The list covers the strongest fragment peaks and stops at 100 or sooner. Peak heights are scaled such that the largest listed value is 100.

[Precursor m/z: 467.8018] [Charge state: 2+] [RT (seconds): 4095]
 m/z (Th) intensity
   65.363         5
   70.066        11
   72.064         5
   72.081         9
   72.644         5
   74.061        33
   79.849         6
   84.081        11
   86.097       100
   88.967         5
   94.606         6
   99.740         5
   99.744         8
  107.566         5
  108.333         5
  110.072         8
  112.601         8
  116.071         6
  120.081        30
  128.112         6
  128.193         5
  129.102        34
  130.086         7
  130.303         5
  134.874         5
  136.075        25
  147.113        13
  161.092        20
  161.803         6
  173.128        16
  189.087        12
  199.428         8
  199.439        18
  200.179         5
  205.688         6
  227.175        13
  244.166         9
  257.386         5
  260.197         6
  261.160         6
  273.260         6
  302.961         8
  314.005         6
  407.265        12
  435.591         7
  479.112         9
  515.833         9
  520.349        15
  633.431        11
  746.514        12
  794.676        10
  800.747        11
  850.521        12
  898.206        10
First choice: TSLLLFLK
Certainty: near certain, 99%
Next best: none close
Error: -0.9 ppm
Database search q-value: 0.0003
Protein match: Putative vacuolar protein sorting 26, vps26 (A0A3Q0KV65)
Protein positions: 317-324
Residues the ladder does not order: T1-S2
Peaks accounted for: 74.061: a1 | 84.081: imm K-NH3 | 86.097: imm L/I | 120.081: imm F | 129.102: y1-H2O | 130.086: y1-NH3 | 147.113: y1 | 161.092: a2 | 189.087: b2 | 227.175: int. LL | 260.197: y2 | 261.160: int. LF | 407.265: y3 | 520.349: y4 | 633.431: y5 | 746.514: y6

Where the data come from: Species: Schistosoma mansoni. Sample conditions: material: esophageal fragment of adult worm; time: adult, 45 days after mouse infection. Peptides were generated by digestion with trypsin. Run on Q Exactive HF.